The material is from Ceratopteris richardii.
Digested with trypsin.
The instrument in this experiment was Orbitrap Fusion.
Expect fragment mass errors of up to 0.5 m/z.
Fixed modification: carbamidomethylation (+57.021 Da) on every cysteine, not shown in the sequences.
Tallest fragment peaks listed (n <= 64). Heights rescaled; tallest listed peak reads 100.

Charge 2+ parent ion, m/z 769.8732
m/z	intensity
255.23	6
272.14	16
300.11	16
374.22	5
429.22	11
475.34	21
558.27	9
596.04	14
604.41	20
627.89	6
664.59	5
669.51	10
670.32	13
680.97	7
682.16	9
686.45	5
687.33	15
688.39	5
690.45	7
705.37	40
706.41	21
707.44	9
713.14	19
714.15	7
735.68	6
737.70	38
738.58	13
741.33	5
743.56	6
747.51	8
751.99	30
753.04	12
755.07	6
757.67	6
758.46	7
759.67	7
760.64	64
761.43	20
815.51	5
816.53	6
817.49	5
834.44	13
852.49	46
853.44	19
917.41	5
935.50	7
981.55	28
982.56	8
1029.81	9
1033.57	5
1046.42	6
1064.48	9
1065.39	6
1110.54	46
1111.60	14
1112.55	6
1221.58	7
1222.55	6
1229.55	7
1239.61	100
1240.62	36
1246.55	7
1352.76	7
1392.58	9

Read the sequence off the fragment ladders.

The precursor m/z of 769.8732 at charge 2+ translates to a neutral mass of 1537.732 Da.

y ions, from the C-terminus, starting at water plus a proton (19.018):
y 374.22: +355.20 = a gap that this step does not resolve
y 475.34: +101.12 = T
y 604.41: +129.07 = E
y 705.37: +100.96 = T
y 852.49: +147.12 = F
y 981.55: +129.06 = E
y 1110.54: +128.99 = E
y 1239.61: +129.07 = E
y 1352.76: +113.15 = L/I
MH+ exceeds the last y ion by 185.98, corresponding to W

b ladder (N-terminus first), start = proton (1.007):
b2 300.11: +299.10 = a mass that would fit L/I + W
b3 429.22: +129.11 = E
b4 558.27: +129.05 = E
b5 687.33: +129.06 = E
b6 834.44: +147.11 = F
b7 935.50: +101.06 = T
b8 1064.48: +128.98 = E
b 1392.58: +328.10 = a gap that this step does not resolve
Mass difference, last b ion to MH+ minus H2O: 128.15 = K/Q

Given the precursor mass, the b ion at 1392.58 and the y ion at 374.22 break bonds that are 227.05 apart: a mass that would fit A + R, or K/Q + V, or L/I + N

So far the sequence reads WLEEEFTET[227.05 Da](K/Q), with masses in place of the unread parts. L is written for L/I.

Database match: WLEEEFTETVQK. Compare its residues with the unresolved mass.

Gap 227.05 -> VQ (227.127)
Total: 1537.730 Da calculated, 1537.732 Da from the precursor.

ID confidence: 0.99
Peak annotations: {"y10": 1239.61, "p-H2O 2+": 760.64, "y7": 852.49, "y9": 1110.54, "y6": 705.37, "y10 isotope": 1240.62, "y8": 981.55, "y6 isotope": 706.41, "y4": 475.34, "y5": 604.41, "y7 isotope": 853.44, "a2": 272.14, "b2": 300.11, "b5": 687.33, "y9 isotope": 1111.60, "b5-NH3": 670.32, "b6": 834.44, "b3": 429.22, "b4": 558.27, "b11": 1392.58, "b8": 1064.48, "y8 isotope": 982.56, "y11": 1352.76, "y10-H2O": 1221.58, "b7": 935.50, "b10-H2O": 1246.55, "b6-H2O": 816.53, "b8 isotope": 1065.39, "b8-H2O": 1046.42, "y3": 374.22, "b7-H2O": 917.41}